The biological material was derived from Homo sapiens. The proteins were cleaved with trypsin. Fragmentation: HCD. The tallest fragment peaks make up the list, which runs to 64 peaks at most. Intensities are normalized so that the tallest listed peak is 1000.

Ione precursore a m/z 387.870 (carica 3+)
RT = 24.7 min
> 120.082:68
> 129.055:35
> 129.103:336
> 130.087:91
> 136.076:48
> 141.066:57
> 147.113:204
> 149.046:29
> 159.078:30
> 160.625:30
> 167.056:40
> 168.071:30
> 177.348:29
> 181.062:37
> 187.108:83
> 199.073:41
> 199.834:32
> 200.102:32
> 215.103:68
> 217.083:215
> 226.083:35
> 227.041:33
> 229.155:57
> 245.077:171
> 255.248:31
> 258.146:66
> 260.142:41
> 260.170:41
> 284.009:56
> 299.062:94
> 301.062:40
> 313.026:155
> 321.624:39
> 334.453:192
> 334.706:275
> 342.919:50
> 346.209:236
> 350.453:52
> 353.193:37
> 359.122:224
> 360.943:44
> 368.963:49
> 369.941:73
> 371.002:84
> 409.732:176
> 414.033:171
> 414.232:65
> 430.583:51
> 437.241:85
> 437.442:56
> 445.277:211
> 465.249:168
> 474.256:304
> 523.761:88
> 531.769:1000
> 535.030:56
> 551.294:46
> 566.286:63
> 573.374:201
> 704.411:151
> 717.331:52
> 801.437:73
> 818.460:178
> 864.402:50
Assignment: VDENMKVAQK (very high)
Molecular formula: C48H84N14O17S; Theoretical neutral mass: 1160.5860 Da; Intensity explained: 62%; Source protein: Glutamate--cysteine ligase catalytic subunit (GCLC, P48506); Species: Homo sapiens; Precursor neutral mass: 1160.588 Da
Assignments: 129.103 = y1-H2O; 130.087 = y1-NH3; 147.113 = y1; 187.108 = a2; 200.102 = internal AQ; 215.103 = b2; 217.083 = internal DE-CO; 245.077 = internal DE; 258.146 = y2-NH3; 260.142 = internal MK; 346.209 = y3; 359.122 = internal DEN; 409.732 = y7²⁺; 445.277 = y4; 465.249 = y8-H2O²⁺; 474.256 = y8²⁺; 531.769 = y9²⁺; 573.374 = y5; 704.411 = y6; 717.331 = b6; 801.437 = y7-NH3; 818.460 = y7